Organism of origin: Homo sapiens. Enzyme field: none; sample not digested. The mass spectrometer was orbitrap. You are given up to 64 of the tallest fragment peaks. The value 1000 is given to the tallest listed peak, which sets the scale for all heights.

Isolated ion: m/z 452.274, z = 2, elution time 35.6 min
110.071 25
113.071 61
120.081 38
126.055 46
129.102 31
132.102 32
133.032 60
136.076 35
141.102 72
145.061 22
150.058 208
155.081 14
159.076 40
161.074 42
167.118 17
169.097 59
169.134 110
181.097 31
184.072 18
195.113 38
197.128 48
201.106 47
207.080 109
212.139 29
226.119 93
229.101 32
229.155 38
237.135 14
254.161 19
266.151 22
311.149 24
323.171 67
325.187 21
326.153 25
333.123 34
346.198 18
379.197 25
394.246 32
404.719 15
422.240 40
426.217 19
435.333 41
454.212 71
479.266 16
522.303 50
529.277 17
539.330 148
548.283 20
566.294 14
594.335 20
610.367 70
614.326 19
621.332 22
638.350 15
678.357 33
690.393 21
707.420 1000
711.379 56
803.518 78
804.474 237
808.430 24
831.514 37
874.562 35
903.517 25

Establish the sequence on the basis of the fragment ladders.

The precursor ion (m/z 452.274, charge 2+) has a neutral mass of 902.533 Da.

y series, reading in from the C-terminus, initial value water plus a proton (19.018):
y1 132.102: +113.084 = L/I
y2 229.155: +97.053 = P
y? 539.330: +310.175 = a gap, not read here
y? 610.367: +71.037 = A
y? 707.420: +97.053 = P
y? 804.474: +97.054 = P
MH+ minus the last y ion: 99.07 = V

These steps get as far as VPPA[310.175 Da]PL, leaving the gaps open. Any L could be I.

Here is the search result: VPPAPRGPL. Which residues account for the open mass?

PRG accounts for the 310.175 gap (calc. 310.175).
Peptide mass: 902.534 Da (calculated).

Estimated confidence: secure
Interpreted peaks: {"132.102": "y1", "229.155": "y2", "539.330": "y5", "610.367": "y6", "707.420": "y7", "804.474": "y8", "197.128": "b2", "522.303": "y5-NH3", "690.393": "y7-NH3", "169.134": "a2", "141.102": "int PA-CO", "155.081": "int GP", "167.118": "int PP-CO", "169.097": "int PA", "195.113": "int PP", "254.161": "int PR", "266.151": "int PPA"}